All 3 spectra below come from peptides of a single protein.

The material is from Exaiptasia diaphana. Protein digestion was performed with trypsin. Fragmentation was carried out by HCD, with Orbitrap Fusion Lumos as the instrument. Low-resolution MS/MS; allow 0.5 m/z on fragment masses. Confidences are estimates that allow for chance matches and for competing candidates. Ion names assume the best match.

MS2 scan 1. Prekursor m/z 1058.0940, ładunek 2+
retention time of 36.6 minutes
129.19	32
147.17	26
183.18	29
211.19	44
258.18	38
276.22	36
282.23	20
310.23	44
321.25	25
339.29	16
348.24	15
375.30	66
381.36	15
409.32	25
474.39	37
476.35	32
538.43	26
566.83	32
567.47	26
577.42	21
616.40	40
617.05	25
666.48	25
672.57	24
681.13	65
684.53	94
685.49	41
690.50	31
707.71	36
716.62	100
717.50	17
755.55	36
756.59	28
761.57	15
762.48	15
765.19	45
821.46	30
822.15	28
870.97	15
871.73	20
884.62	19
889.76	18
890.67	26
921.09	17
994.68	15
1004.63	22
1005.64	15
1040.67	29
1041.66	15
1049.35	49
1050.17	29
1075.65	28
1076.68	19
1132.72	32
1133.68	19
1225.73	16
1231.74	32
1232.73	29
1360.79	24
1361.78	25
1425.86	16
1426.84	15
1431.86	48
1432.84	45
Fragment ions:
147.17	y1+
276.22	y2+
375.30	y3+
474.39	y4+
684.53	y6+
755.55	y7+
884.62	y8+
1040.67	y10+
1225.73	y12+
1425.86	y14+
339.29	b3+
476.35	b4+
577.42	b5+
690.50	b6+
761.57	b7+
890.67	b8+
1004.63	b9+
1075.65	b10+
538.43	b10++
1132.72	b11+
566.83	b11++
1231.74	b12+
616.40	b12++
1360.79	b13+
681.13	b13++
1431.86	b14+
716.62	b14++
765.19	b15++
129.19	y1-H2O+
258.18	y2-H2O+
666.48	y6-H2O+
321.25	b3-H2O+
672.57	b6-H2O+
1049.35	prec-H2O++
685.49	y6+ iso1
1005.64	b9+ iso1
1041.66	y10+ iso1
1076.68	b10+ iso1
1133.68	b11+ iso1
1232.73	b12+ iso1
1361.78	b13+ iso1
1426.84	y14+ iso1
1432.84	b14+ iso1
Top candidate: KPLHTIAENAGVEAPLVVEK, probability 0.99

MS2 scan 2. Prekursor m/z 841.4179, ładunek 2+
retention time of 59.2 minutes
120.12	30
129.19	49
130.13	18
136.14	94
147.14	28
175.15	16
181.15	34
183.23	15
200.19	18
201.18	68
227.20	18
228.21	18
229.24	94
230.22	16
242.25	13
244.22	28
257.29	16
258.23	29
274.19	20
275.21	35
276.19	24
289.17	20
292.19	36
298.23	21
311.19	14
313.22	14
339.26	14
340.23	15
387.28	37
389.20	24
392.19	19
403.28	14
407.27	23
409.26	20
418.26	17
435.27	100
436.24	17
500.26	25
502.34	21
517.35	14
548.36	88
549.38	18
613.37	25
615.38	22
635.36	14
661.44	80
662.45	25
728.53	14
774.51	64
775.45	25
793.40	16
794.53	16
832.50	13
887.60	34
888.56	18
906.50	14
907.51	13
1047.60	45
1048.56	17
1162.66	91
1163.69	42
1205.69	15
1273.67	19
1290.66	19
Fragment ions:
147.14	y1+
275.21	y2+
435.27	y3+
548.36	y4+
661.44	y5+
774.51	y6+
887.60	y7+
1047.60	y8+
1162.66	y9+
1290.66	y10+
229.24	b2+
392.19	b3+
635.36	b5+
129.19	y1-H2O+
257.29	y2-H2O+
258.23	y2-NH3+
418.26	y3-NH3+
1273.67	y10-NH3+
502.34	b4-H2O+
201.18	a2+
832.50	prec-H2O++
136.14	immonium Y
436.24	y3+ iso1
549.38	y4+ iso1
662.45	y5+ iso1
775.45	y6+ iso1
888.56	y7+ iso1
1048.56	y8+ iso1
1163.69	y9+ iso1
Top candidate: VEYQDC[+57.0215]LLLLC[+57.0215]QK, probability 0.99

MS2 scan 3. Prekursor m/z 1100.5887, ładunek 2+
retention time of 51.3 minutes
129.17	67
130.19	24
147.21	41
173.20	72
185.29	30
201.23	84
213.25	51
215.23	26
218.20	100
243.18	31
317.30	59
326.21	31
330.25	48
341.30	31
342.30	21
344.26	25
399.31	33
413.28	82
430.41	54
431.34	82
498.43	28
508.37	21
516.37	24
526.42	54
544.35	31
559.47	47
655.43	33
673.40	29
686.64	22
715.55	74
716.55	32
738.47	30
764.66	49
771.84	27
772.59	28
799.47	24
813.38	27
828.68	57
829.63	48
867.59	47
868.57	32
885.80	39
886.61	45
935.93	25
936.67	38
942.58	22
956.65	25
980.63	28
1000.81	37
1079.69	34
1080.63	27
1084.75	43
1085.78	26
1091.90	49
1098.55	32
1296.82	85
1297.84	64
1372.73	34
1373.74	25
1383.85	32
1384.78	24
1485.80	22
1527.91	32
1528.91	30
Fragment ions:
147.21	y1+
218.20	y2+
317.30	y3+
430.41	y4+
559.47	y5+
715.55	y7+
828.68	y8+
956.65	y9+
1084.75	y10+
1296.82	y12+
1383.85	y13+
1527.91	y15+
764.66	y15++
885.80	y17++
1000.81	y19++
201.23	b2+
330.25	b3+
431.34	b4+
544.35	b5+
673.40	b6+
1372.73	b13+
1485.80	b14+
942.58	b18++
129.17	y1-H2O+
413.28	b4-H2O+
526.42	b5-H2O+
655.43	b6-H2O+
799.47	b8-H2O+
1098.55	b11-H2O+
173.20	a2+
516.37	a5+
1091.90	prec-H2O++
716.55	y7+ iso1
1085.78	y10+ iso1
1297.84	y12+ iso1
1373.74	b13+ iso1
1384.78	y13+ iso1
1528.91	y15+ iso1
Top candidate: SLETLEGSSPDKQIGVELVAK, probability 0.99

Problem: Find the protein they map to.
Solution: Heat shock protein 60 (A0A913XXE1).

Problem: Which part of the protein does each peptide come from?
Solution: VEYQDCLLLLCQK (247-259), SLETLEGSSPDKQIGVELVAK (460-480), KPLHTIAENAGVEAPLVVEK (484-503).

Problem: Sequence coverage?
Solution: 54/586 residues (9%).